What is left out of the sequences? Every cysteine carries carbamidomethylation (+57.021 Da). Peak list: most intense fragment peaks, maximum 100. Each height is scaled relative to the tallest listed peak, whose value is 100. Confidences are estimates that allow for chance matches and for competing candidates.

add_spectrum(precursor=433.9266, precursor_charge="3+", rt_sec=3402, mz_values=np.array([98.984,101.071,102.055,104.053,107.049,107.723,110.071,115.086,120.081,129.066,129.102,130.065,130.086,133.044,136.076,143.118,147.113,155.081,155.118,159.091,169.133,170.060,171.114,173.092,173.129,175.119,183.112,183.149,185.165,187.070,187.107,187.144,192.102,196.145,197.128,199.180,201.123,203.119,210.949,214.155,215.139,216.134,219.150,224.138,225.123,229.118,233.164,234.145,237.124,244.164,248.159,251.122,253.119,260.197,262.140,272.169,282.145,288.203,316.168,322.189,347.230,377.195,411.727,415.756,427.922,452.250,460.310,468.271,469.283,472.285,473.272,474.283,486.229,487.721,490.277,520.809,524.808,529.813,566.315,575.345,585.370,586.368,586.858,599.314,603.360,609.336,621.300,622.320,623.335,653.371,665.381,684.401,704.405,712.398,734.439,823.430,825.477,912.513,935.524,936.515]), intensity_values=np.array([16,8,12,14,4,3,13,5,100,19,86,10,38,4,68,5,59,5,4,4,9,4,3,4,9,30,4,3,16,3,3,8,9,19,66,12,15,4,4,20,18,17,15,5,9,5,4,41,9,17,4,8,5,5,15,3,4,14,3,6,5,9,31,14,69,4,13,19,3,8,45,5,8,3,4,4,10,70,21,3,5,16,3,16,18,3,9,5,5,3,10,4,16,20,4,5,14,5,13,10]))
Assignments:
mz,ion
101.07,a(1)
129.10,y(1)-H2O
130.09,y(1)-NH3
147.11,y(1)
214.16,a(2)
216.13,y(2)-H2O
224.14,b(2)-H2O
225.12,b(2)-NH3
234.15,y(2)
347.23,y(3)
411.73,b(7)-H2O 2+
415.76,y(7) 2+
427.92,precursor-H2O 3+
452.25,b(4)-H2O
460.31,y(4)
468.27,b(8)-H2O 2+
473.27,y(8) 2+
486.23,internal-DRVD
520.81,y(9)-H2O 2+
524.81,b(9)-H2O 2+
529.81,y(9) 2+
575.35,y(5)
586.37,y(10) 2+
609.34,b(5)-NH3
823.43,b(7)-NH3
935.52,b(8)-H2O
936.52,b(8)-NH3
Possible identities:
  QILDRVDLLSK | 0.99
Mods: none
Theoretical neutral mass: 1298.7558 Da
Error: +1.7 ppm
Intensity explained: 43%
Observed mass: 1298.758 Da

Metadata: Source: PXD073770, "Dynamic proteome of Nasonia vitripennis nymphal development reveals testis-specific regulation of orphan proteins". Species sampled: Nasonia vitripennis. The protease used was trypsin. The mass spectrometer used for acquisition was Q Exactive HF.